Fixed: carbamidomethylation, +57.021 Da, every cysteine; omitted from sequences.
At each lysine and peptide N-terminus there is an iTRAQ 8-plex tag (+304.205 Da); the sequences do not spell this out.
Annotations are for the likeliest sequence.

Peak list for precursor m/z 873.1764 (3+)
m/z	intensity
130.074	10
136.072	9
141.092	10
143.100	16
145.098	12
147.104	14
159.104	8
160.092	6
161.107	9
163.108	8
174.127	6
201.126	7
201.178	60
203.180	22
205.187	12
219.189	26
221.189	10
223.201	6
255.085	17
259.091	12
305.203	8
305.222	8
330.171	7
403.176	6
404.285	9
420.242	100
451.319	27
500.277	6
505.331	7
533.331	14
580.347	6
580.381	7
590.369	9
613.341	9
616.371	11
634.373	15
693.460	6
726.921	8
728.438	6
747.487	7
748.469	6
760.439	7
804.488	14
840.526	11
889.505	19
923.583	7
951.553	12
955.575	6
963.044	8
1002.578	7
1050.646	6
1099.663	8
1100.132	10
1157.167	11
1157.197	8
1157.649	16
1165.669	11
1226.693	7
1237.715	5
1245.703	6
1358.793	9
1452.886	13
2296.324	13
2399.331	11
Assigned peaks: {"420.242": "b1", "451.319": "y1", "889.505": "b13^2", "634.373": "b3", "804.488": "b5", "533.331": "b2", "951.553": "b6", "840.526": "y4", "616.371": "b3-H2O", "1165.669": "b8", "726.921": "y9^2", "963.044": "b14^2", "505.331": "a2", "1226.693": "y7", "693.460": "y3"}
Peptide candidates:
- DITLGFVDLLRDDFIEK - 0.99
Modifications: only the fixed ones
Monoisotopic mass: 2616.4624 Da
Error: +17.2 ppm
Intensity explained: 34%
Bond coverage: 10 of 16
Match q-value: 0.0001
Observed mass: 2616.507 Da
Order not shown by the fragments: L4-G5, V7-D8, R11-D13, I15-E16

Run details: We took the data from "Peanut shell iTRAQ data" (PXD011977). Source species: Arachis hypogaea. Conditions of this sample: run type: fraction series; material: shell; extract: high-pH reversed-phase peptide fraction; itraq channels: mixed treatment conditions. For digestion, trypsin was used. Instrument | TripleTOF 5600.